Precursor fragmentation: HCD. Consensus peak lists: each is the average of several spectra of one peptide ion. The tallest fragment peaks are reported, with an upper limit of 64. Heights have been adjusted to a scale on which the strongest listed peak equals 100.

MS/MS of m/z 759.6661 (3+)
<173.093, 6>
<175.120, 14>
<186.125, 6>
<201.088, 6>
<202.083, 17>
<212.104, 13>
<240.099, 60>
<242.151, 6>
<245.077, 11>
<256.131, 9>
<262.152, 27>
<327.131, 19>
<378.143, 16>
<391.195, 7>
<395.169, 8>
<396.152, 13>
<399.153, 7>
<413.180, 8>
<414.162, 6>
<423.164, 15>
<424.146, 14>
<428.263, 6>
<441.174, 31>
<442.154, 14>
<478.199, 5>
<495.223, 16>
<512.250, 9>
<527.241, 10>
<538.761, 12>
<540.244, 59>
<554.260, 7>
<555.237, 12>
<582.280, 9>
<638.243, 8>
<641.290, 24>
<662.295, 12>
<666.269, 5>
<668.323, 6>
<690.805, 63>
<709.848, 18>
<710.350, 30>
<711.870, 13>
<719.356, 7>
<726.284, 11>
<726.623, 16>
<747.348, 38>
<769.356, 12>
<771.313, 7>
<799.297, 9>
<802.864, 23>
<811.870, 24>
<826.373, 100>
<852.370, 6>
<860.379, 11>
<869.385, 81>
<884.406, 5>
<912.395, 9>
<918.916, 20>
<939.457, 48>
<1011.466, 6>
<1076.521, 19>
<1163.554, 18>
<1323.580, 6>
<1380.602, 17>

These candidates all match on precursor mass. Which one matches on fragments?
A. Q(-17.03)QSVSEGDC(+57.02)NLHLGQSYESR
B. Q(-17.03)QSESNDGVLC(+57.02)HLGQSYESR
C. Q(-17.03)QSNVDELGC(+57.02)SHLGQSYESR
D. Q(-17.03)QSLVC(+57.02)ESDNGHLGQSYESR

The answer is C.

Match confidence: 99%
Matched peaks: {"y1": 175.12, "int(SN)": 202.08, "a2": 212.10, "b2": 240.10, "int(DE)": 245.08, "y2": 262.15, "b3": 327.13, "y3": 391.20, "a4": 413.18, "b4-H2O": 423.16, "b4-NH3": 424.15, "b4": 441.17, "int(GC(+57.02)SH)": 442.15, "a5": 512.25, "y9 2+": 538.76, "b5": 540.24, "y4": 554.26, "y10 2+": 582.28, "b6-NH3": 638.24, "y5": 641.29, "y11 2+": 662.30, "y12 2+": 690.81, "y13 2+": 747.35, "y6": 769.36, "y14-H2O 2+": 802.86, "y14 2+": 811.87, "y7": 826.37, "y15-H2O 2+": 860.38, "y15 2+": 869.39, "y16 2+": 918.92, "y8": 939.46, "y9": 1076.52, "y10": 1163.55, "y11": 1323.58, "y12": 1380.60}